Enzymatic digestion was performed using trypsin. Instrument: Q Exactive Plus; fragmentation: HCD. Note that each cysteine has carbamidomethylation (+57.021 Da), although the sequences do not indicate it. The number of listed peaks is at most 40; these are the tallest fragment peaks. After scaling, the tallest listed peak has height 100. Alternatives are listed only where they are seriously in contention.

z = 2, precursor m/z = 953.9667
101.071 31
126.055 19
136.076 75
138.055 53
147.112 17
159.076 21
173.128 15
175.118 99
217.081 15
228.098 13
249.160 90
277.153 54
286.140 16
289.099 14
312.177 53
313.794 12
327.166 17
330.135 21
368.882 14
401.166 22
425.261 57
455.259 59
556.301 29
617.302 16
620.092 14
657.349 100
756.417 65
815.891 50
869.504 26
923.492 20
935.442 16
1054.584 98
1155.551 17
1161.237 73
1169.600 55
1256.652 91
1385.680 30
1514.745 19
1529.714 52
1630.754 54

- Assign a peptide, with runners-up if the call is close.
  IYTGSESDGQIVTMIHR - firm

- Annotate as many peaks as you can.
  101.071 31 Imm-Q
126.055 19 ?
136.076 75 Imm-Y
138.055 53 ?
147.112 17 ?
159.076 21 internal-TG
173.128 15 ?
175.118 99 y1
217.081 15 internal-SE
228.098 13 ?
249.160 90 a2
277.153 54 b2
286.140 16 ?
289.099 14 ?
312.177 53 y2
313.794 12 ?
327.166 17 ?
330.135 21 ?
368.882 14 ?
401.166 22 ?
425.261 57 y3
455.259 59 ?
556.301 29 y4
617.302 16 ?
620.092 14 ?
657.349 100 y5
756.417 65 y6
815.891 50 y15++
869.504 26 y7
923.492 20 ?
935.442 16 ?
1054.584 98 y9
1155.551 17 ?
1161.237 73 ?
1169.600 55 y10
1256.652 91 y11
1385.680 30 y12
1514.745 19 ?
1529.714 52 y14
1630.754 54 y15